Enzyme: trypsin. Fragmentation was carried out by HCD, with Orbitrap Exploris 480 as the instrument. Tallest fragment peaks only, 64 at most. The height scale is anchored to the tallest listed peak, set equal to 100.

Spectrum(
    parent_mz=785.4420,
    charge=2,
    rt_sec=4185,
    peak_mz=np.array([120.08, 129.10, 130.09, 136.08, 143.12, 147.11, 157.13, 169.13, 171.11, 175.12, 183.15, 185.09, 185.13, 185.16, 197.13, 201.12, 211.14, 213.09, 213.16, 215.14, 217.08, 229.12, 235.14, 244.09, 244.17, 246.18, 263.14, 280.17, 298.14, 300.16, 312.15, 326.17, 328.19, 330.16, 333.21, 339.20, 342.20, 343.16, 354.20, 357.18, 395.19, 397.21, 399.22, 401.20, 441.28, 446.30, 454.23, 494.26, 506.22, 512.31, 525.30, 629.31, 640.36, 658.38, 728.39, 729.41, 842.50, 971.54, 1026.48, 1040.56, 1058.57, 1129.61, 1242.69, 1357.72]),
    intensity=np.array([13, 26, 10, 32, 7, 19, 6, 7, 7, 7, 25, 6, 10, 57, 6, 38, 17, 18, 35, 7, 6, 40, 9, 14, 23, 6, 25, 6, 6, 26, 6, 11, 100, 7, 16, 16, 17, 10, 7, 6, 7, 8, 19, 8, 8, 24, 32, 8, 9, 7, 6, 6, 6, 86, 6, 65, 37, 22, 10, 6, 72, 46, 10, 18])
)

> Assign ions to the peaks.
* 147.11 = y1 +K
* 246.18 = y2 +V
* 333.21 = y3 +S
* 446.30 = y4 +L
* 658.38 = y6 +PD
* 729.41 = y7 +A
* 842.50 = y8 +I
* 971.54 = y9 +Q(deam)
* 1058.57 = y10 +S
* 1129.61 = y11 +A
* 1242.69 = y12 +L
* 1357.72 = y13 +D
* 213.16 = b2 +VL
* 328.19 = b3 +D
* 441.28 = b4 +L
* 512.31 = b5 +A
* 728.39 = b7 +SQ(deam)
* 129.10 = y1-18
* 130.09 = y1-17
* 640.36 = y6-18
* 1040.56 = y10-18
* 185.16 = a2
* 185.09 = int(PD-28)
* 201.12 = int(LS)
* 213.09 = int(PD)
* 217.08 = int(SQ(deam))
* 229.12 = int(LD)
* 300.16 = int(DLA)
* 312.15 = int(SQ(deam)I-18)
* 326.17 = int(PDL)
* 330.16 = int(SQ(deam)I)
* 342.20 = int(LDL)
* 397.21 = int(IAPD)
* 401.20 = int(LASQ(deam))

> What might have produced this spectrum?
VLDLASQ(deam)IAPDLSVK (confidence 0.99)